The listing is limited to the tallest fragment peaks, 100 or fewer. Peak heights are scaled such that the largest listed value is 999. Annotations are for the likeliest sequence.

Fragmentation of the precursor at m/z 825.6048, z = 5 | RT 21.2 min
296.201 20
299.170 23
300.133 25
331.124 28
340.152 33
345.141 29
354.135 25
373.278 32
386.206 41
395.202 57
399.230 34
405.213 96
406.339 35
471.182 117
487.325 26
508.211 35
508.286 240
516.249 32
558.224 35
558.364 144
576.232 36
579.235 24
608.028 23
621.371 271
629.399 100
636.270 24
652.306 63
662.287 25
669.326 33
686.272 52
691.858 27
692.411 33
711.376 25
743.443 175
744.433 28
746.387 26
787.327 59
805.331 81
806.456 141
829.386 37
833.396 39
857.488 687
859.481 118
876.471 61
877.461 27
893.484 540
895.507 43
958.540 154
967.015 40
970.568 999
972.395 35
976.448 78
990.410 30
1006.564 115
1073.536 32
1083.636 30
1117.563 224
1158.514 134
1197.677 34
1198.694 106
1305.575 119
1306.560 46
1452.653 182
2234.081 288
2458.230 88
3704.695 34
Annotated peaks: {"y3 +LLK": 373.278, "y4 +N": 487.325, "y5 +A": 558.364, "y6 +A": 629.399, "y7 +N": 743.443, "y8 +N": 857.488, "y9 +L": 970.568, "y10 +I": 1083.636, "y11 +N": 1197.677, "b7": 576.232, "b10 +GAT": 805.331, "b12 +GQ": 990.410, "b6-H2O": 471.182, "b7-H2O": 558.224, "b9-H2O": 686.272, "b10-H2O": 787.327, "b12-H2O": 972.395, "int. LQG": 299.170, "int. GQN": 300.133, "int. SEQ": 345.141, "int. IQY": 405.213}
Peptide candidates:
#1 N[Deamidated]GTSGASGATGQNGQTYSEQAIQYLQGQQNILNNAANLLK | very likely
Mods: deamidation on N1
Molecular formula: C172H275N53O65
Calculated mass: 4122.9843 Da
Mass error: +0.8 ppm
Intensity explained: 43%
Source protein: Outer membrane porin and adhesin HopC putative signal peptide (NCTC13094_01042, A0A377RUY5)
Species: Helicobacter pylori

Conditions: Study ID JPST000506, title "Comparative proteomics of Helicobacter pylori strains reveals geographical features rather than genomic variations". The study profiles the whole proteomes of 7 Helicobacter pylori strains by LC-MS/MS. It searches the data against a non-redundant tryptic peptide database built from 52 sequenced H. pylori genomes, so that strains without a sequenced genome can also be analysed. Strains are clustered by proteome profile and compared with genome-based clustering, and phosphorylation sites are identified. Sample conditions: organism: Helicobacter pylori. Proteolysis was carried out with trypsin.